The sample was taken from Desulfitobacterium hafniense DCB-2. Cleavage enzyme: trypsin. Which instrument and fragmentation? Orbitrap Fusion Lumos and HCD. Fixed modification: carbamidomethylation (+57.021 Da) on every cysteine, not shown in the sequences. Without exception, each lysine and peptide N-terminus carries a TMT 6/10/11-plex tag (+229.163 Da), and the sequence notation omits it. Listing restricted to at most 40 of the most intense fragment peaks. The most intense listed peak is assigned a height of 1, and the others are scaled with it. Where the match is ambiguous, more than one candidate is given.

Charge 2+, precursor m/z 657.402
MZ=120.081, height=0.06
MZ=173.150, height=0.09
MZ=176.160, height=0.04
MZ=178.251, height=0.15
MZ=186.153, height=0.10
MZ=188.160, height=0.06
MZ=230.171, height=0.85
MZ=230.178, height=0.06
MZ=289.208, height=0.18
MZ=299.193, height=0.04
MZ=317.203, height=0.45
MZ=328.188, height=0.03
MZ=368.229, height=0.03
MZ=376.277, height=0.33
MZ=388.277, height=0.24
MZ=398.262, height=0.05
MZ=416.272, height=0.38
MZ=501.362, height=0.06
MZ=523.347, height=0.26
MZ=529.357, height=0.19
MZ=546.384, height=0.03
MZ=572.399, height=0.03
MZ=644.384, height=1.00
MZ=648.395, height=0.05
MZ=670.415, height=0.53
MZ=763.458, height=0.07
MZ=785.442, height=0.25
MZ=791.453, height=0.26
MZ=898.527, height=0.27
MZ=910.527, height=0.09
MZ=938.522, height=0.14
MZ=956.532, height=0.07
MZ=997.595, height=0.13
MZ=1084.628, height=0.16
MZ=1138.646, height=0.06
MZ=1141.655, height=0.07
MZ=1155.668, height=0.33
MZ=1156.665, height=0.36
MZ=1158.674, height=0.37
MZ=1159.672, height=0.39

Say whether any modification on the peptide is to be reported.
No modifications to list.

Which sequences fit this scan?
- SVLDFFK: 99%

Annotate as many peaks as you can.
Imm-F at 120.081 | tag ion at 230.171 | a1 at 289.208 | b1 at 317.203 | int VLD at 328.188 | y1 at 376.277 | a2 at 388.277 | b2-18 at 398.262 | b2 at 416.272 | a3 at 501.362 | y2 at 523.347 | b3 at 529.357 | b4 at 644.384 | precursor-18(2+) at 648.395 | y3 at 670.415 | a5 at 763.458 | y4 at 785.442 | b5 at 791.453 | y5 at 898.527 | a6 at 910.527 | b6 at 938.522 | y6 at 997.595

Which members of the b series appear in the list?
b1, b2, b3, b4, b5 and b6.

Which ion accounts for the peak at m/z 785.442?
You are looking at y4 at m/z 785.442, which corresponds to the last 4 residues (DFFK), charge 1+.